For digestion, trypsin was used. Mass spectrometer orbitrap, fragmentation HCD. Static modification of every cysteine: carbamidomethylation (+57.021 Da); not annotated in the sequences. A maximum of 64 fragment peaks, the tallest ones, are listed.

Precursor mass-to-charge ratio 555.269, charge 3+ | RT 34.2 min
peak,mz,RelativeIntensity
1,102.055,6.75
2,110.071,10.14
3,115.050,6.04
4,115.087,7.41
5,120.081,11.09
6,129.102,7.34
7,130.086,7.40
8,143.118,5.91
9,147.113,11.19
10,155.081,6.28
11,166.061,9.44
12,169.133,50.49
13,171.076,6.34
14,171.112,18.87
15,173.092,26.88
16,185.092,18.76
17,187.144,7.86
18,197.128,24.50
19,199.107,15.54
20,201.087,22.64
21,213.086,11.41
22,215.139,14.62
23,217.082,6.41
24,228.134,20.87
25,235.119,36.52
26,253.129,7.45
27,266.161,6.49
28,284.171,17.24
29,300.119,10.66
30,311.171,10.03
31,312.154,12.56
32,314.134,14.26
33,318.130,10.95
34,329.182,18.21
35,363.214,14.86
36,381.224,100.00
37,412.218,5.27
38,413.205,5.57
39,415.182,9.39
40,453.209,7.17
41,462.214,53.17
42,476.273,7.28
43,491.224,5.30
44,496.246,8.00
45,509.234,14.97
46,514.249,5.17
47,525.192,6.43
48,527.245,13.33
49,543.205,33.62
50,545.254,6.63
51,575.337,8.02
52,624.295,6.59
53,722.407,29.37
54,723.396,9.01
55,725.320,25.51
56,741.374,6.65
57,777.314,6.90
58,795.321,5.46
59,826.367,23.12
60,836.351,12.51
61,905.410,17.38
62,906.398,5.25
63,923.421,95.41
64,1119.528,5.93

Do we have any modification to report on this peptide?
No modification to report.

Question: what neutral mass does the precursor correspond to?
That works out to 1662.785 Da: (m/z − 1.00728) × 3.

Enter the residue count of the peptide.
17 residues long.

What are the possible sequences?
GGLTTDPVPTGGDDPHK
Reliability: 99%
Competing matches: none

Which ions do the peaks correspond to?
381.22 -> y3, 923.42 -> y9, 462.21 -> y9 2+, 169.13 -> int PV-CO, 235.12 -> int PH, 543.21 -> int PTGGDD, 725.32 -> y7, 197.13 -> int PV, 826.37 -> y8, 228.13 -> b3, 171.11 -> int GL, 185.09 -> int DP-CO, 329.18 -> b4, 905.41 -> y9-H2O, 284.17 -> y2, 199.11 -> int PT, 363.21 -> y3-H2O, 215.14 -> int LT, 314.13 -> int TDP, 527.25 -> b6-H2O, 312.15 -> int DPV, 213.09 -> int DP, 147.11 -> y1, 318.13 -> int TTD, 300.12 -> int TTD-H2O, 110.07 -> imm. H, 311.17 -> b4-H2O, 415.18 -> int TTDP, 496.25 -> y4, 187.14 -> int LT-CO, 130.09 -> y1-NH3, 129.10 -> y1-H2O, 453.21 -> y9-H2O 2+, 741.37 -> b8, 545.25 -> b6, 624.30 -> b7-H2O, 266.16 -> y2-H2O, 217.08 -> int TD, 115.05 -> b2, 143.12 -> int GL-CO, 413.21 -> int TDPV, 412.22 -> b5-H2O, 906.40 -> y9-NH3

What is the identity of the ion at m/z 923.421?
You are looking at y9 at m/z 923.421, which corresponds to the last 9 residues (PTGGDDPHK), charge 1+.

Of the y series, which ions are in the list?
y1, y2, y3, y4, y7, y8 and y9.